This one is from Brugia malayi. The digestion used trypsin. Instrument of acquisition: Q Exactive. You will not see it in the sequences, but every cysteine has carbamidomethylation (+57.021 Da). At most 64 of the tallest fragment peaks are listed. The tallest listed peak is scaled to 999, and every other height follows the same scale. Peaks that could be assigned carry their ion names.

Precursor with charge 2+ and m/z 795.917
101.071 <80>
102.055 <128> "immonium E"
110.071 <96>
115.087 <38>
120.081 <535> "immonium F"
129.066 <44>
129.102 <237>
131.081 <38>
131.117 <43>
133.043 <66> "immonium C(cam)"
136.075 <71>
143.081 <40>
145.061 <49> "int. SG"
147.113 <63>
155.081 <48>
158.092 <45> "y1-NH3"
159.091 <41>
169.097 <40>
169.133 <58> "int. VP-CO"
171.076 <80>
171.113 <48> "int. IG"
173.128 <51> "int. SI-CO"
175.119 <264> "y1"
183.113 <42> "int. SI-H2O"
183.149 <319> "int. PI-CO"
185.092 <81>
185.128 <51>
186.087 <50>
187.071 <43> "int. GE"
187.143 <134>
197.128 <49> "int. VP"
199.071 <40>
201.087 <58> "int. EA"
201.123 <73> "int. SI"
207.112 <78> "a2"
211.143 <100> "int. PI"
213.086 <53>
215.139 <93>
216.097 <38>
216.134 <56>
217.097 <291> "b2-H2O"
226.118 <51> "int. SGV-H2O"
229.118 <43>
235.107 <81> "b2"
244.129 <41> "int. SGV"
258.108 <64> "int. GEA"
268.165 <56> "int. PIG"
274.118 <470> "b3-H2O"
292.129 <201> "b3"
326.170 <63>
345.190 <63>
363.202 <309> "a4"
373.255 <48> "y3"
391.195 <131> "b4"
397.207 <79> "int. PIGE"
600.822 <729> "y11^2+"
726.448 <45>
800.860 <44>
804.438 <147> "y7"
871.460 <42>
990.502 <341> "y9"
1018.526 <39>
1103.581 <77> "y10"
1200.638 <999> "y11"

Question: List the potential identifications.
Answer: FSGVPIGEACSIVVR
Certainty: confident
Other contenders: none

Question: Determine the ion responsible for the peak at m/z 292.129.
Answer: m/z 292.129 = b3; the first 3 residues (FSG), charge 1+.

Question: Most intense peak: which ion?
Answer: The peak at m/z 1200.638 belongs to y11, i.e. the last 11 residues (PIGEACSIVVR), charge 1+.

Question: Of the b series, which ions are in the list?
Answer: b2, b3 and b4.

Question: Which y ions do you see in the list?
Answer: y1, y3, y7, y9, y10 and y11.